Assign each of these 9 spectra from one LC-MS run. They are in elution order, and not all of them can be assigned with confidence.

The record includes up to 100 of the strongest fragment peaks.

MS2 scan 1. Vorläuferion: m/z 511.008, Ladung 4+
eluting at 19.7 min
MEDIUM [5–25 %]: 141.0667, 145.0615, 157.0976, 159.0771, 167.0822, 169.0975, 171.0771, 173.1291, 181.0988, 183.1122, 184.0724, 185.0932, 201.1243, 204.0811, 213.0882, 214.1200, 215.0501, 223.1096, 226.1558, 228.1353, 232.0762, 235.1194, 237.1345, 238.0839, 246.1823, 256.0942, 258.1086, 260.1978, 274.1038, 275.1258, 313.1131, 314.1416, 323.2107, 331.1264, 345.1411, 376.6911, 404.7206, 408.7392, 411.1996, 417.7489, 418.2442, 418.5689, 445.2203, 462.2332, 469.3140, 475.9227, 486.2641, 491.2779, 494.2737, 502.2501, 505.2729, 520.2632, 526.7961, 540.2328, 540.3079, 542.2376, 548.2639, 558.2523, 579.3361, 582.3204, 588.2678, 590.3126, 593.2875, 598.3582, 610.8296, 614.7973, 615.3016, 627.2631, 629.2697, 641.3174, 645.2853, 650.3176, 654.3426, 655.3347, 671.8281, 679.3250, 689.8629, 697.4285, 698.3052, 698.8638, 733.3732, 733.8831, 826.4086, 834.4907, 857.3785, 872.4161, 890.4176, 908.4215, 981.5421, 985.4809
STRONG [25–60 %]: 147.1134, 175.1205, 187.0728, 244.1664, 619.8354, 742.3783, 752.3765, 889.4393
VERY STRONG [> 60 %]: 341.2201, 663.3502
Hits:
- AGVGSGESASGEAFHVEKPPK - 99%
Matched intensity: 56% | Bond coverage: 15 of 20 | Residues the ladder does not order: G2-V3, G4-E7, G11-E12
Peaks accounted for: y1 at 147.11 | y2 at 244.17 | y3 at 341.22 | y4 at 469.31 | y5 at 598.36 | y6 at 697.43 | y7 at 834.49 | y7 2+ at 417.75 | y8 at 981.54 | y8 2+ at 491.28 | y9 2+ at 526.80 | y11 2+ at 619.84 | y12 2+ at 663.35 | y13 2+ at 698.86 | y14 2+ at 742.38 | y20 2+ at 985.48 | b3 at 228.14 | b7 at 558.25 | b8 at 645.29 | y2-H2O at 226.16 | y3-H2O at 323.21 | y7-H2O 2+ at 408.74 | y10-H2O 2+ at 582.32 | y11-H2O 2+ at 610.83 | y12-H2O 2+ at 654.34 | y13-H2O 2+ at 689.86 | y14-H2O 2+ at 733.37 | y16-H2O 2+ at 826.41 | b6-H2O at 411.20 | b7-H2O at 540.23 | b9-H2O at 698.31 | b19-H2O 2+ at 890.42 | int SA-H2O at 141.07 | int GS at 145.06 | int GV at 157.10 | int SA at 159.08 | int GE at 187.07 | int GVG at 214.12 | int HV at 237.13 | int SGE-H2O at 256.09 | int GEA at 258.11 | int SGE at 274.10 | int GSGE at 331.13 | int GESA at 345.14 | int HVEK at 494.27

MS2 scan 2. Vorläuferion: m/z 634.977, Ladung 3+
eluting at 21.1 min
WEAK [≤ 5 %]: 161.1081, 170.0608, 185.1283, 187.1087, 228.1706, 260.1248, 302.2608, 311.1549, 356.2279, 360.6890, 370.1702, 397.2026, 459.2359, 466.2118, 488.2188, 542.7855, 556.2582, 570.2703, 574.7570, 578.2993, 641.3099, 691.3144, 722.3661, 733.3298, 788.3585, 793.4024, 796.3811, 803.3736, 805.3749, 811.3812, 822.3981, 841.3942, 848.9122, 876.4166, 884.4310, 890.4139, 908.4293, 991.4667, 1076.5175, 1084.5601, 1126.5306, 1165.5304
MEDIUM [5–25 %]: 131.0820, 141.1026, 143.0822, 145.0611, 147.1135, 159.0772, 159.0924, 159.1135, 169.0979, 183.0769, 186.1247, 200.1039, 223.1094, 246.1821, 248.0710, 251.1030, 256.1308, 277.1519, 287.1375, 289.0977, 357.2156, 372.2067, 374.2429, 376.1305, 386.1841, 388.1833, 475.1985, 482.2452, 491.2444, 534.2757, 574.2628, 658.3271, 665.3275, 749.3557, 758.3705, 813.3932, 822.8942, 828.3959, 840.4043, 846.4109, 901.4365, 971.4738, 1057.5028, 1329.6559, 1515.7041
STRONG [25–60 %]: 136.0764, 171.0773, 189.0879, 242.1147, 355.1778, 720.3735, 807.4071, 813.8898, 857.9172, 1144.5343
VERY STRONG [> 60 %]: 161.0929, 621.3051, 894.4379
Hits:
- TSAQWK(cam)SYSSVSC(cam)QVK - 90%
Matched intensity: 81% | Bond coverage: 15 of 15 | Residues the ladder does not order: none
Peaks accounted for: y1 at 147.11 | y2 at 246.18 | y3 at 374.24 | y4 at 534.28 | y5 at 621.31 | y5 2+ at 311.15 | y6 at 720.37 | y6 2+ at 360.69 | y7 at 807.41 | y8 at 894.44 | y9 at 1057.50 | y10 at 1144.53 | y11 at 1329.66 | y11 2+ at 665.33 | y12 2+ at 758.37 | y13 2+ at 822.40 | y14 2+ at 857.92 | y15 2+ at 901.44 | b2 at 189.09 | b3 at 260.12 | b4 at 388.18 | b5 at 574.26 | b7 at 846.41 | y2-H2O at 228.17 | y3-H2O at 356.23 | y3-NH3 at 357.22 | y10-H2O at 1126.53 | y12-H2O 2+ at 749.36 | y13-H2O 2+ at 813.39 | y13-NH3 2+ at 813.89 | y14-H2O 2+ at 848.91 | b2-H2O at 171.08 | b3-H2O at 242.11 | b4-H2O at 370.17 | b5-H2O at 556.26 | b7-H2O at 828.40 | b8-H2O at 991.47 | b10-H2O at 1165.53 | a2 at 161.09 | int SA-CO at 131.08 | int SA at 159.08 | int SV-CO at 159.11 | int SV-H2O at 169.10 | int SV at 187.11 | int AQ at 200.10 | int SY-CO at 223.11 | int SC(cam) at 248.07 | int SY at 251.10 | int SAQ at 287.14 | int C(cam)Q at 289.10 | int WK(cam) at 372.21 | int SC(cam)Q at 376.13 | int AQW at 386.18 | int WK(cam)S at 459.24 | int VSC(cam)Q at 475.20 | imm. Y at 136.08 | imm. W at 159.09 | y13 2+ M+1 at 822.89

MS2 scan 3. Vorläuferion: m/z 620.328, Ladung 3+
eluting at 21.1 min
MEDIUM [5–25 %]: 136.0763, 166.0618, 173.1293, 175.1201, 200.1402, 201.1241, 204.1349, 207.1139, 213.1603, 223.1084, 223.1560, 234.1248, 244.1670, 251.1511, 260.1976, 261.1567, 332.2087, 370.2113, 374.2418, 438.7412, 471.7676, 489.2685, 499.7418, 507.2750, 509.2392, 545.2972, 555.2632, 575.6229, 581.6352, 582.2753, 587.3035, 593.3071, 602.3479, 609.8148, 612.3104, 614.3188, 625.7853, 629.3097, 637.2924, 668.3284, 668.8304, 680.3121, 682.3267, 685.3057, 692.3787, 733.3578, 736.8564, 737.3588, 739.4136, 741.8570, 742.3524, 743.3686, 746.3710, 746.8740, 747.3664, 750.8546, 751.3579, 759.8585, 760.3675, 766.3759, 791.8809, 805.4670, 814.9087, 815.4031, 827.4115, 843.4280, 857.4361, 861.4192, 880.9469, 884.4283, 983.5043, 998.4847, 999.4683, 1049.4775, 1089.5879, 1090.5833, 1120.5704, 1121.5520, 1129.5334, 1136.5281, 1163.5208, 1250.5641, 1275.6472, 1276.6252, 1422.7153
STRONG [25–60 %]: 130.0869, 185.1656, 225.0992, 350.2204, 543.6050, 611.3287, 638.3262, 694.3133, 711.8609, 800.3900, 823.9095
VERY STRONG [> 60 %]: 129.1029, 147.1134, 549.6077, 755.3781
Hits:
- VLHSFGEGVH(cam)HLDNLK - 60%
- VLHSFGE(cam)GVHHLDNLK - 10%
- something unlisted - 30%
Positional isomers that this scan does not fully resolve.
Peaks accounted for, assuming the first: y1 at 147.11 | y2 at 260.20 | y3 at 374.24 | y4 at 489.27 | y5 at 602.35 | y6 at 739.41 | y6 2+ at 370.21 | y9 at 1089.59 | y9 2+ at 545.30 | y10 2+ at 609.81 | y11 at 1275.65 | y11 2+ at 638.33 | y12 at 1422.72 | y12 2+ at 711.86 | y13 2+ at 755.38 | y14 2+ at 823.91 | y14 3+ at 549.61 | y15 3+ at 587.30 | b2 at 213.16 | b3 at 350.22 | b8 at 827.41 | b11 2+ at 629.31 | b13 2+ at 743.37 | b14 2+ at 800.39 | y1-H2O at 129.10 | y1-NH3 at 130.09 | y13-H2O 2+ at 746.37 | y13-NH3 2+ at 746.87 | y14-H2O 2+ at 814.91 | y14-NH3 2+ at 815.40 | b3-H2O at 332.21 | b14-NH3 2+ at 791.88 | a2 at 185.17 | precursor-H2O 3+ at 614.32 | int LH-CO at 223.16 | int HS at 225.10 | int LH at 251.15 | y9 M+1 at 1090.58

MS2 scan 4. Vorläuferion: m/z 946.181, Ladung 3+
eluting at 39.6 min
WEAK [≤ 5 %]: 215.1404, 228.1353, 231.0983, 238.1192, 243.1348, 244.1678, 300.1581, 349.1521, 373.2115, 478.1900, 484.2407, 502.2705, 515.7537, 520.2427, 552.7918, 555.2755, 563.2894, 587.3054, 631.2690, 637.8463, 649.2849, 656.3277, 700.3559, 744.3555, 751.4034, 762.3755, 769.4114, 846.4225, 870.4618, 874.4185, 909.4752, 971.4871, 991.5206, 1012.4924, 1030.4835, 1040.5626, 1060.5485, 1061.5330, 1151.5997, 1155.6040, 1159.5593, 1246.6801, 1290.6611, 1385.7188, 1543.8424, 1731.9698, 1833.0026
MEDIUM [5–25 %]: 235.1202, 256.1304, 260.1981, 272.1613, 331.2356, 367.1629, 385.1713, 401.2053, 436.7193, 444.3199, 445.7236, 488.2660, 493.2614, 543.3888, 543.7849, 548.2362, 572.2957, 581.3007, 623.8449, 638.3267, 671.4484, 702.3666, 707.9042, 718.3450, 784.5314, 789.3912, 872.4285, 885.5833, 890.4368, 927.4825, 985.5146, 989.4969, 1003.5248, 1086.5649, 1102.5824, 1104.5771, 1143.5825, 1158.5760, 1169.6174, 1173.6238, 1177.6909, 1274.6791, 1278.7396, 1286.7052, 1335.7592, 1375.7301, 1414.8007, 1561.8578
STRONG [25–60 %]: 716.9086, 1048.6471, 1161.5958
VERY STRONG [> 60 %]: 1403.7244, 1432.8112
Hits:
- PHPGVTEATITGLEPGTEYTIQVIAIK isolated at M+1 - 90%
Matched intensity: 80% | Bond coverage: 20 of 26 | Residues the ladder does not order: P1-H2, P3-V5, T6-A8, I26-K27
Peaks accounted for: y2 at 260.20 | y3 at 331.24 | y4 at 444.32 | y5 at 543.39 | y6 at 671.45 | y7 at 784.53 | y8 at 885.58 | y9 at 1048.65 | y10 at 1177.69 | y11 at 1278.74 | y12 at 1335.76 | y13 at 1432.81 | y13 2+ at 716.91 | y14 at 1561.86 | y16 at 1731.97 | y17 at 1833.00 | b2 at 235.12 | b5 at 488.27 | b8 at 789.39 | b9 at 890.44 | b9 2+ at 445.72 | b10 at 1003.52 | b10 2+ at 502.27 | b11 at 1104.58 | b11 2+ at 552.79 | b12 at 1161.60 | b12 2+ at 581.30 | b13 at 1274.68 | b13 2+ at 637.85 | b14 at 1403.72 | b14 2+ at 702.37 | y13-H2O at 1414.80 | y13-H2O 2+ at 707.90 | y14-H2O at 1543.84 | b9-H2O at 872.43 | b9-H2O 2+ at 436.72 | b10-H2O at 985.51 | b10-H2O 2+ at 493.26 | b11-H2O at 1086.56 | b11-H2O 2+ at 543.78 | b12-H2O at 1143.58 | b12-H2O 2+ at 572.30 | b14-H2O at 1385.72 | a13 at 1246.68 | a14 at 1375.73 | int TI at 215.14 | int QV at 228.14 | int TE at 231.10 | int PGT-H2O at 238.12 | int LE at 243.13 | int PGT at 256.13 | int ITG at 272.16 | int GLE at 300.16 | int TITG at 373.21 | int EPGT at 385.17 | int VTEA at 401.21 | int PGVTE at 484.24 | int PGTEY at 548.24 | int PGTEYT at 649.28

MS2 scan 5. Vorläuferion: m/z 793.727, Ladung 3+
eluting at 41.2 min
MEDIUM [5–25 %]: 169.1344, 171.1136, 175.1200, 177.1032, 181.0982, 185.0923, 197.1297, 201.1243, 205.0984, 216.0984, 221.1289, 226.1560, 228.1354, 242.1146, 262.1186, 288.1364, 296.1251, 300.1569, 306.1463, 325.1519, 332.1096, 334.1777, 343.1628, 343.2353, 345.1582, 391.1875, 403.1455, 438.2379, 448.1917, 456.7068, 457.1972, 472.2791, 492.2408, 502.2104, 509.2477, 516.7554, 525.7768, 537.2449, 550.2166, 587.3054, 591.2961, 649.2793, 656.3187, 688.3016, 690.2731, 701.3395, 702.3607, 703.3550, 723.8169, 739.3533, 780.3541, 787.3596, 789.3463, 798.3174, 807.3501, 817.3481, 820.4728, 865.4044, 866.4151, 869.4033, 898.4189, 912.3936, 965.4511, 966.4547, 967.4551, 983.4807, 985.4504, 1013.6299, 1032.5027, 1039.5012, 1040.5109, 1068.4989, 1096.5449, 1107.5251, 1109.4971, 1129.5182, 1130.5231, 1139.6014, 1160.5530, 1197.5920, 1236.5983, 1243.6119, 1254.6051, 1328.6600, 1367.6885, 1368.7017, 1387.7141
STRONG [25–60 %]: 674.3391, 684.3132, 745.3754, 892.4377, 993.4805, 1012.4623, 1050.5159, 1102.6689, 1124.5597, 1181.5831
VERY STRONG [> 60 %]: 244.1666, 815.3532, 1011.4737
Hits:
- LNDGHFMPVLGFGTFASDEVPK isolated at M+1 - 99%
Matched intensity: 63% | Bond coverage: 17 of 21 | Residues the ladder does not order: L1-N2, G4-H5, G13-T14, P21-K22
Peaks accounted for: y2 at 244.17 | y3 at 343.24 | y4 at 472.28 | y5 at 587.31 | y6 at 674.34 | y7 at 745.38 | y8 at 892.44 | y10 at 1050.52 | y11 at 1197.59 | y12 at 1254.61 | y13 at 1367.69 | b2 at 228.14 | b3 at 343.16 | b5 at 537.24 | b6 at 684.31 | b7 at 815.35 | b8 2+ at 456.71 | b9 at 1011.47 | b10 at 1124.56 | b11 at 1181.58 | b11 2+ at 591.30 | b12 at 1328.66 | y2-H2O at 226.16 | y10-H2O at 1032.50 | y10-H2O 2+ at 516.76 | y12-H2O at 1236.60 | b3-H2O at 325.15 | b8-NH3 2+ at 448.19 | b10-NH3 at 1107.53 | a5 at 509.25 | a6 at 656.32 | a7 at 787.36 | a9 at 983.48 | int PV-CO at 169.13 | int LG at 171.11 | int GF-CO at 177.10 | int PV at 197.13 | int GF at 205.10 | int GFG at 262.12 | int FGT-H2O at 288.14 | int FGT at 306.15 | int SDE at 332.11 | int ASDE at 403.15 | y13 M+1 at 1368.70

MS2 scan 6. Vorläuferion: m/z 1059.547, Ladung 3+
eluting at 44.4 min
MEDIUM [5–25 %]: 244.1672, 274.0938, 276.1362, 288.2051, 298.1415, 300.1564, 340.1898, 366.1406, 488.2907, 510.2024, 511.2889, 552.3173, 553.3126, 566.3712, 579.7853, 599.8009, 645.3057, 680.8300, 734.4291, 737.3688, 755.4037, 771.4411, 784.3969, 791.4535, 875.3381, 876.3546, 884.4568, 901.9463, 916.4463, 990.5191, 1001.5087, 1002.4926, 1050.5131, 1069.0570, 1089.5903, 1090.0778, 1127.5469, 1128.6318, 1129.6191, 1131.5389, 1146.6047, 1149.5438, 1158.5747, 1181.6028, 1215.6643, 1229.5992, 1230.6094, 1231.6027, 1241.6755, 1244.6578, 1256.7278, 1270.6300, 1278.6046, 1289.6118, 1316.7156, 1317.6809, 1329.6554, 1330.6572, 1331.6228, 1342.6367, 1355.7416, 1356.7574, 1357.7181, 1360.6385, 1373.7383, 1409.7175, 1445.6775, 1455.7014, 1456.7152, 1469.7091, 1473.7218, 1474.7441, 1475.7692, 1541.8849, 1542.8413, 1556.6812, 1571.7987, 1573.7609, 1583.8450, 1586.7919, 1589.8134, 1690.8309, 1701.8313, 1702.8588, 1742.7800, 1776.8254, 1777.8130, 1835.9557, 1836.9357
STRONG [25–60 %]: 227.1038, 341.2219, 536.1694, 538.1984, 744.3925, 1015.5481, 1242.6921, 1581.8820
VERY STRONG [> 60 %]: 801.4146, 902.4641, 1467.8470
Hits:
- VGTGLTLC(cam)AQGC(cam)AAILDTGTSLITGPTEEIR isolated at M+1 - 99%
Matched intensity: 35% | Bond coverage: 15 of 30 | Residues the ladder does not order: V1-Q10, G11-A13, P26-E29, I30-R31
Peaks accounted for: y2 at 288.21 | y6 at 744.39 | y7 at 801.41 | y8 at 902.46 | y9 at 1015.55 | y10 at 1128.63 | y11 at 1215.66 | y12 at 1316.72 | y13 at 1373.74 | y15 at 1589.81 | b10 at 1001.51 | b13 at 1289.61 | b14 at 1360.64 | b15 at 1473.72 | b16 at 1586.79 | b17 at 1701.83 | y8-H2O at 884.46 | y13-H2O at 1355.74 | y15-H2O at 1571.80 | b6-H2O at 511.29 | b8-H2O at 784.40 | b14-H2O at 1342.64 | b15-H2O at 1455.70 | b15-NH3 at 1456.72

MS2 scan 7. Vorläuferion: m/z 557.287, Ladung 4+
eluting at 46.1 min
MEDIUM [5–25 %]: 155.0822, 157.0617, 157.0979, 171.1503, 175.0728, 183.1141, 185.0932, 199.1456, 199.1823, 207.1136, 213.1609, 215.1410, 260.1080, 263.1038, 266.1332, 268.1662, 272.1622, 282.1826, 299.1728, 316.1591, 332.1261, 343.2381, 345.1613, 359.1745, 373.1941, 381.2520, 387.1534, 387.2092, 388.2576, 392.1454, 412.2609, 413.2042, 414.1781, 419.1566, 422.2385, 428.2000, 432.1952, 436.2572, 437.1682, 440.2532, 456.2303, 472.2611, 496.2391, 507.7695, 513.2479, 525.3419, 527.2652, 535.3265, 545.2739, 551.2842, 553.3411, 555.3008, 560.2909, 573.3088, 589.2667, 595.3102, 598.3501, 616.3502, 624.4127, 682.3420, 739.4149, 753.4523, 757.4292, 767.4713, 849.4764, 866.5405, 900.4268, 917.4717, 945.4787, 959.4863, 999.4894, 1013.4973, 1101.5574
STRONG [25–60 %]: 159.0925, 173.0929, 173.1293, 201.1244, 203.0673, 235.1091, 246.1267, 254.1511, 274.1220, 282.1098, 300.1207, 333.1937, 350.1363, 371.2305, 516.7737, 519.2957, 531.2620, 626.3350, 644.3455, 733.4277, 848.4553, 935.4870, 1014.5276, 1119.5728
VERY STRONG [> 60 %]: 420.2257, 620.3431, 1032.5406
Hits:
- ATVVC(cam)LISDFSPSDLTVSWK isolated at M+1 - 99%
Matched intensity: 80% | Bond coverage: 16 of 19 | Residues the ladder does not order: A1-T2, S8-D9, W19-K20
Peaks accounted for: y2 at 333.19 | y3 at 420.23 | y4 at 519.30 | y5 at 620.34 | y6 at 733.43 | y7 at 848.46 | y8 at 935.49 | y9 at 1032.54 | y9 2+ at 516.77 | y10 at 1119.57 | y10 2+ at 560.29 | b2 at 173.09 | b3 at 272.16 | b4 at 371.23 | b5 at 531.26 | b6 at 644.35 | b7 at 757.43 | b9 at 959.49 | y8-H2O at 917.47 | y9-H2O at 1014.53 | y9-H2O 2+ at 507.77 | y10-H2O at 1101.56 | y10-H2O 2+ at 551.28 | b2-H2O at 155.08 | b3-H2O at 254.15 | b5-H2O at 513.25 | b6-H2O at 626.34 | b7-H2O at 739.41 | a4 at 343.24 | a6 at 616.35 | int SP-CO at 157.10 | int VV-CO at 171.15 | int TV-CO at 173.13 | int SD-CO at 175.07 | int TV-H2O at 183.11 | int SP at 185.09 | int VV at 199.15 | int TV at 201.12 | int SD at 203.07 | int FS-CO at 207.11 | int LT at 215.14 | int FS at 235.11 | int C(cam)L-CO at 246.13 | int VC(cam) at 260.11 | int DF at 263.10 | int C(cam)L at 274.12 | int PSD-H2O at 282.11 | int PSD at 300.12 | int SDF-H2O at 332.13 | int SDF at 350.14 | int VVC(cam) at 359.17 | int VC(cam)L at 373.19 | int SPSD at 387.15 | int C(cam)LI at 387.21 | int PSDL at 413.20 | int SDFS at 437.17 | int VVC(cam)L at 472.26 | imm. W at 159.09

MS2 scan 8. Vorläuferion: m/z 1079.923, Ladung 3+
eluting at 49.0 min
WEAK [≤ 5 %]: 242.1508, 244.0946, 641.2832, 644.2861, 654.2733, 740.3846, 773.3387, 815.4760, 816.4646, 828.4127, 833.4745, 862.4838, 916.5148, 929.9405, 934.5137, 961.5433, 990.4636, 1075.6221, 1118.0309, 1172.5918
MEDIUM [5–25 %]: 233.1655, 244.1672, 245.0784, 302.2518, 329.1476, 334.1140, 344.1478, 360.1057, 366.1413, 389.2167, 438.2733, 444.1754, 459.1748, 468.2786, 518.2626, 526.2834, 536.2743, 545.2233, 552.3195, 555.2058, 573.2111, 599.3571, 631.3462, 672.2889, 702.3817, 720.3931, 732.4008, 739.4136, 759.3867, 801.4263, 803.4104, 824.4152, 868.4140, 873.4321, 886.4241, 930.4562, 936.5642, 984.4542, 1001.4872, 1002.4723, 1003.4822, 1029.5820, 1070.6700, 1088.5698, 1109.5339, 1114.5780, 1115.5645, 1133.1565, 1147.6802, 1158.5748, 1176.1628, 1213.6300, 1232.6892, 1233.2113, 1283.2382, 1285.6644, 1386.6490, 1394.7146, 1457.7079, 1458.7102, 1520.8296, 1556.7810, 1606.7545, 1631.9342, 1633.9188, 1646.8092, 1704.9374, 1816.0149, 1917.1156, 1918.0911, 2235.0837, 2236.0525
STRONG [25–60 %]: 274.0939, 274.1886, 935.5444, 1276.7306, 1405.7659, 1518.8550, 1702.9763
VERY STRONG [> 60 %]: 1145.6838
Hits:
- GGVDDEVTLSAYITIALLEMPLPVTHQVVR isolated at M+1 - 99%
Matched intensity: 47% | Bond coverage: 16 of 29 | Residues the ladder does not order: G1-D4, S10-I13, T14-I15, P21-L22, P23-V24, T25-V28, V29-R30
Peaks accounted for: y2 at 274.19 | y6 at 739.41 | y8 at 935.54 | y8 2+ at 468.28 | y10 at 1145.68 | y11 at 1276.73 | y12 at 1405.77 | y13 at 1518.86 | y14 at 1631.93 | y14 2+ at 816.46 | y15 at 1702.98 | y17 at 1917.12 | y21 2+ at 1176.16 | y22 2+ at 1232.69 | y23 2+ at 1283.24 | b4 at 329.15 | b5 at 444.18 | b6 at 573.21 | b7 at 672.29 | b8 at 773.34 | b9 at 886.42 | b6-H2O at 555.21 | b7-H2O at 654.27 | b9-H2O at 868.41 | a6 at 545.22 | int DE at 245.08 | int DEV at 344.15 | int DDE at 360.11 | int VDDE at 459.17

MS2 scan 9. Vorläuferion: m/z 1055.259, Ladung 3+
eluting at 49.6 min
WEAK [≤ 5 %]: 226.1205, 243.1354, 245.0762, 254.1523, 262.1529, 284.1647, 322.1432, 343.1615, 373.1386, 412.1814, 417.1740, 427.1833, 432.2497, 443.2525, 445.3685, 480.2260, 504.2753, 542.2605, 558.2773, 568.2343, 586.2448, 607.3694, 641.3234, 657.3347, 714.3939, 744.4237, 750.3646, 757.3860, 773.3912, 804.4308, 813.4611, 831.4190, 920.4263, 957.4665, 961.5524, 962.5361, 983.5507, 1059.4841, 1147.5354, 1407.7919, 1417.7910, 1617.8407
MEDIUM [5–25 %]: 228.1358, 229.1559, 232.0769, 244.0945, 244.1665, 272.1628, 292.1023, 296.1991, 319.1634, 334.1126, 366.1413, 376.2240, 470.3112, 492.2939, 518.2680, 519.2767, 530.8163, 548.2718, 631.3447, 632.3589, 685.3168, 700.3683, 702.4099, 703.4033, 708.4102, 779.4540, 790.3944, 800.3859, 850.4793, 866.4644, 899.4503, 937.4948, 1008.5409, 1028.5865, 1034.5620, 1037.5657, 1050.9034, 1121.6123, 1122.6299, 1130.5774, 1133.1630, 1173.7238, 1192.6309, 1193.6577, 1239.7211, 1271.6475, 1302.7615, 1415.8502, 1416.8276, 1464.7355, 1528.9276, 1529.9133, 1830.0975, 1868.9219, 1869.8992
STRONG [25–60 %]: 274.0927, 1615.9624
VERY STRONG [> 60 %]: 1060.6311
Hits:
- GGVQDEVTLSAYITISLLEIPLAATHPVVR isolated at M+1 - 99%
Matched intensity: 39% | Bond coverage: 15 of 29 | Residues the ladder does not order: G1-E6, T8-L9, S10-I13, T14-I15, P21-L22, P27-R30
Peaks accounted for: y4 at 470.31 | y5 at 607.37 | y6 at 708.41 | y7 at 779.45 | y8 at 850.48 | y10 at 1060.63 | y10 2+ at 530.82 | y11 at 1173.72 | y12 at 1302.76 | y13 at 1415.85 | y14 at 1528.93 | y15 at 1615.96 | y17 at 1830.10 | y23 2+ at 1239.72 | b6 at 586.24 | b7 at 685.32 | b9 at 899.45 | b6-H2O at 568.23 | int LSA-H2O at 254.15 | int LSA at 272.16 | int PVV at 296.20 | int SAY at 322.14 | int VQD at 343.16 | int QDE at 373.14 | int EVTL at 443.25

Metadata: Derived from Equus caballus. Sample details: material: airway mucus from bronchoalveolar lavage fluid; extract: Alcian Blue precipitated mucus pellet, FASP tryptic digest. The protein sample was treated with trypsin for digestion. Acquisition details: instrument Q Exactive HF, fragmentation HCD.